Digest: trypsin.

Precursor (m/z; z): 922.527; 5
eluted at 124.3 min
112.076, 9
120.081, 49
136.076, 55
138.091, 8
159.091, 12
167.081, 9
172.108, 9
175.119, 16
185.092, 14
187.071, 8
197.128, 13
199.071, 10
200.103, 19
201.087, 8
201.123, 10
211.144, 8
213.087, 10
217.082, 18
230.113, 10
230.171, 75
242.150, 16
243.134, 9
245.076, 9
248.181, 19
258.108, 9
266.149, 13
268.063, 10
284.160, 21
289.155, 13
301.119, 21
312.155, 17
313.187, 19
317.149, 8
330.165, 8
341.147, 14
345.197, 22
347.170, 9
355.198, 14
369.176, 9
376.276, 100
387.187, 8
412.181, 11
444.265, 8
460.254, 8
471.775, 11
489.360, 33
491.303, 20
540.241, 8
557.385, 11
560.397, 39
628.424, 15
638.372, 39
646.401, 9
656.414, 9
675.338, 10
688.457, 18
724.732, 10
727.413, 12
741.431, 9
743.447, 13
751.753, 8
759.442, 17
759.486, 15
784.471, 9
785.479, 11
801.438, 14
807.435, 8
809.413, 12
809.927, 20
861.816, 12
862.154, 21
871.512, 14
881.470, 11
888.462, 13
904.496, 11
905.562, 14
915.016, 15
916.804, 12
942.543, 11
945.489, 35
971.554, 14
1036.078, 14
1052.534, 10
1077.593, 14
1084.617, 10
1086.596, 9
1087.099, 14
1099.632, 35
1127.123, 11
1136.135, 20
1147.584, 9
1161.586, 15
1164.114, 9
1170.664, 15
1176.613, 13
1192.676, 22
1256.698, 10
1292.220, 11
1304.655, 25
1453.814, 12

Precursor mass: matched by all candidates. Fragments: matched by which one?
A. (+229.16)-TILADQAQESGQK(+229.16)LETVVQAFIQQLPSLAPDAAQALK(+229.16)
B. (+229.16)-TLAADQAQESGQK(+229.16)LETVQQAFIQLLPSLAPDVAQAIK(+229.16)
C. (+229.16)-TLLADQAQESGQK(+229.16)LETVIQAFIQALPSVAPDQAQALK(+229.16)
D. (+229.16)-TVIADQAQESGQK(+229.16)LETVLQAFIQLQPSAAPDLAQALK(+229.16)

Final answer: C, (+229.16)-TLLADQAQESGQK(+229.16)LETVIQAFIQALPSVAPDQAQALK(+229.16).

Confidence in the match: confident, 99%
Annotation: y1 376.276, intact tag 230.171, Imm-F 120.081, y3 560.397, y8 1099.632, y2 489.360, b18++ 1192.676, int. PSV 284.160, b17++ 1136.135, int. IQA 313.187, y4 688.457, int. ETV-H2O 312.155, y5 759.486, y9 1170.664, b13++ 915.016, b4 628.424, int. PDQ 341.147, b16++ M+1 1087.099, int. PSVA 355.198, b14++ 971.554, b6 871.512, b16-H2O++ 1077.593, b15++ 1036.078, int. PSV-H2O 266.149, b5 743.447, y12++ 727.413, y12 1453.814, int. APDQ 412.181, b7 942.543, b17-H2O++ 1127.123, b3 557.385, b20++ 1292.220, b19++ 1256.698, int. QAF 347.170, b16++ 1086.596, int. PDQAQ 540.241, int. IQAF 460.254, int. ETV 330.165